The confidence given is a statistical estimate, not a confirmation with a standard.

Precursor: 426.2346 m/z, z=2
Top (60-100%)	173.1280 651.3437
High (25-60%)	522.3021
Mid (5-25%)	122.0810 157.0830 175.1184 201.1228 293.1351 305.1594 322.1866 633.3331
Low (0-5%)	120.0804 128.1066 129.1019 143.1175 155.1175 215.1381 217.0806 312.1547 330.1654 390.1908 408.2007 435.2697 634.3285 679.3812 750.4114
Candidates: {"TVESIFR": 0.99}
Formula: C38H62N10O12
Monoisotopic mass: 850.4549 Da
Mass error: -0.3 ppm
Protein match: Kinase (SS50377_18486, V6LCH9)
Protein positions: 631-637
Taxon: Spironucleus salmonicida
Residues whose order the peaks leave open: none
Assigned peaks: 651.34 (y5); 173.13 (a2); 522.30 (y4); 633.33 (y5-H2O); 201.12 (b2); 305.16 (y2-NH3); 175.12 (y1); 322.19 (y2); 750.41 (y6); 120.08 (Imm-F); 312.15 (b3-H2O); 435.27 (y3); 217.08 (int ES); 330.17 (b3)

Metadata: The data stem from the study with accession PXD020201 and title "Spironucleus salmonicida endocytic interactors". Sample organism: Spironucleus salmonicida. The study looks at the endocytic system of Giardia lamblia and related metamonads, including clathrin heavy chain (CHC) and light chain across lineages. For Spironucleus salmonicida, HA-tagged CHC interactors were identified by native (non-cross-linked) co-immunoprecipitation, with co-IPs from non-transgenic wild-type parasites as controls. Sample details: extract: native anti-HA co-immunoprecipitation eluate. Enzymatic digestion was performed using trypsin. Acquisition instrument: Orbitrap Fusion Lumos.